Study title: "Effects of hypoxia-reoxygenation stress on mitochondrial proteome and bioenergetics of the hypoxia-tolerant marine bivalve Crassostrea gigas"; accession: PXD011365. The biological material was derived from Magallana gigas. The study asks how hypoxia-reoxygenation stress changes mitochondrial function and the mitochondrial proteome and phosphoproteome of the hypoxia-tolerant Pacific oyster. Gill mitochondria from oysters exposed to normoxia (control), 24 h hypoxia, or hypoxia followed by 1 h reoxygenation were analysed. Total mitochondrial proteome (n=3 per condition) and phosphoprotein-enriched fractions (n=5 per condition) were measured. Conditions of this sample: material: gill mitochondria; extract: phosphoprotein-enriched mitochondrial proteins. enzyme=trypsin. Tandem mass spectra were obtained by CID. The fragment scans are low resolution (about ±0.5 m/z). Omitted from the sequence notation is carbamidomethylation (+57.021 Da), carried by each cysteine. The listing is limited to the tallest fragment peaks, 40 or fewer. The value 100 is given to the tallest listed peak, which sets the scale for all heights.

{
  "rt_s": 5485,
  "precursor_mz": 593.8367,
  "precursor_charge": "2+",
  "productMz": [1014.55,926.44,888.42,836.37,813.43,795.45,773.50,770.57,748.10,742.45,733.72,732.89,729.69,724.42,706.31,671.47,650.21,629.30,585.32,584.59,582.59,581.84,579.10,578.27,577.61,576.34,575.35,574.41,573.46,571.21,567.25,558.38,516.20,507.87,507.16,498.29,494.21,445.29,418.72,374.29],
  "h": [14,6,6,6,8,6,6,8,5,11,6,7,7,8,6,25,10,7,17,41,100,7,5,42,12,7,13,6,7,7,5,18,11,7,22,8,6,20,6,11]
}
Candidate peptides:
#1 TADEVLLANLK (very high)
Formula: C52H91N13O18
Bond coverage: 6 of 10
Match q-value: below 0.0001
Protein: Sorting nexin (CGI_10006896, K1PEW1)
Protein's organism: Magallana gigas
Neutral mass: 1185.659 Da
Residues whose order the peaks leave open: T1-A2, D3-E4, N9-K11
Annotation: 374.29 y3; 445.29 y4; 558.38 y5; 671.47 y6; 770.57 y7; 1014.55 y9; 507.87 y9++; 516.20 b5; 629.30 b6; 742.45 b7; 813.43 b8; 498.29 b5-H2O; 724.42 b7-H2O; 795.45 b8-H2O; 584.59 parent-H2O++